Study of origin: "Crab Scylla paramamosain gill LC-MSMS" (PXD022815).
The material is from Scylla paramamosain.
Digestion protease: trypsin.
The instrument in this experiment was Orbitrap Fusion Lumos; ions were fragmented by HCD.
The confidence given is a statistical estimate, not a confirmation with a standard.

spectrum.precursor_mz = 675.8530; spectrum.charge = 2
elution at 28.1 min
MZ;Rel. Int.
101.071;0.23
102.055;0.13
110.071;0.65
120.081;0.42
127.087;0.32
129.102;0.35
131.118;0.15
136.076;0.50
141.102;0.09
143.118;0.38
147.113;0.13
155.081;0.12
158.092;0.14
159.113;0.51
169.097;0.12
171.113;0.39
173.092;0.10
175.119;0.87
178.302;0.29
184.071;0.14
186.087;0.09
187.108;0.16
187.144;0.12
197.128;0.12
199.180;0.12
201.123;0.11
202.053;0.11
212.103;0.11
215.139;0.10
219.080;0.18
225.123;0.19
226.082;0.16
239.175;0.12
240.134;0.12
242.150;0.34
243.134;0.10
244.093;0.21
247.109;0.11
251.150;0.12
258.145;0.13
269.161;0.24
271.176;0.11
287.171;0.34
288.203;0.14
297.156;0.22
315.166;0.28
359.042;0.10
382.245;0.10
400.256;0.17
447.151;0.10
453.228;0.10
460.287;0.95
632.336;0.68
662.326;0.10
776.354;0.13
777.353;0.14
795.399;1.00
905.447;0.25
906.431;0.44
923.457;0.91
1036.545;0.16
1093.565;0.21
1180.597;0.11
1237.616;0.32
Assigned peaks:
y1 +R 175.12
y2 +L 288.20
y4 +AT 460.29
y6 +GD 632.34
y7 +Y 795.40
y8 +Q 923.46
y9 +I 1036.55
y10 +G 1093.57
y11 +S 1180.60
y12 +G 1237.62
b2 +IG 171.11
b3 +S 258.15
b4 +G 315.17
y1-NH3 158.09
y2-NH3 271.18
y8-H2O 905.45
y8-NH3 906.43
y8-H2O²⁺ 453.23
b3-H2O 240.13
b4-H2O 297.16
a2 143.12
a4 287.17
int. AT-H2O 155.08
int. AT 173.09
int. TL-CO 187.14
int. TL-H2O 197.13
int. TL 215.14
int. IQ 242.15
int. GDA 244.09
immonium Q 101.07
immonium Y 136.08
Proposed sequence: IGSGIQYGDATLR, 0.99
Theoretical neutral mass: 1349.6939 Da
Share of listed intensity explained: 62%
Backbone bonds with an ion: 10 of 12
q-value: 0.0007
Organism: Scylla paramamosain